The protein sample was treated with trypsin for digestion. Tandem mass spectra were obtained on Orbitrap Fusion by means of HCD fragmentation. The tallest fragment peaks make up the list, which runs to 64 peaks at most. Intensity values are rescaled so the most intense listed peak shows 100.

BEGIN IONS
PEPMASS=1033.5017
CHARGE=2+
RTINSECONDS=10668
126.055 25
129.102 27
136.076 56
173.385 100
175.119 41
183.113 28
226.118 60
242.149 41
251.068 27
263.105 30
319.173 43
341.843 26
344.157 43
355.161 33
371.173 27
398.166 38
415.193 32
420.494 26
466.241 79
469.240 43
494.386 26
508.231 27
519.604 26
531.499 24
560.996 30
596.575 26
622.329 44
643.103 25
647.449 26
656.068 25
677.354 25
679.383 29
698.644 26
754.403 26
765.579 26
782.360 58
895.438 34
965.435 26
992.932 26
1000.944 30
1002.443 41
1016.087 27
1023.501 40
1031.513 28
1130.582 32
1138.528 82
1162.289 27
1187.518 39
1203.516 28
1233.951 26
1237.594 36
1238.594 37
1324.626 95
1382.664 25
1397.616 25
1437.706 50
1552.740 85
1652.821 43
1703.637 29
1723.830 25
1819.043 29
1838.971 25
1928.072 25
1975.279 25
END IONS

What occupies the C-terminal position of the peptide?
R (arginine).

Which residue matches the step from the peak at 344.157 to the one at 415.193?
Observed difference: 71.036. Matching residue: alanine (A). Residue mass: 71.037.

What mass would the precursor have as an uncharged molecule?
By the relation M = (m/z − 1.00728) × 2, M is 2064.989 Da.

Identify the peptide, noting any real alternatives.
AGTNAVDLSVDQLC(cam)GVFSGR (near certain)

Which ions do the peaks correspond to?
175.119 = y1+, 319.173 = y3+, 344.157 = b4+, 398.166 = b5-NH3+, 415.193 = b5+, 466.241 = y4+, 622.329 = y6+, 782.360 = y7+, 895.438 = y8+, 1023.501 = y9+, 1138.528 = y10+, 1237.594 = y11+, 1238.594 = y11+ isotope, 1324.626 = y12+, 1437.706 = y13+, 1552.740 = y14+

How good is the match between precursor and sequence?
Error -0.5 ppm vs. calculated m/z 1033.5022.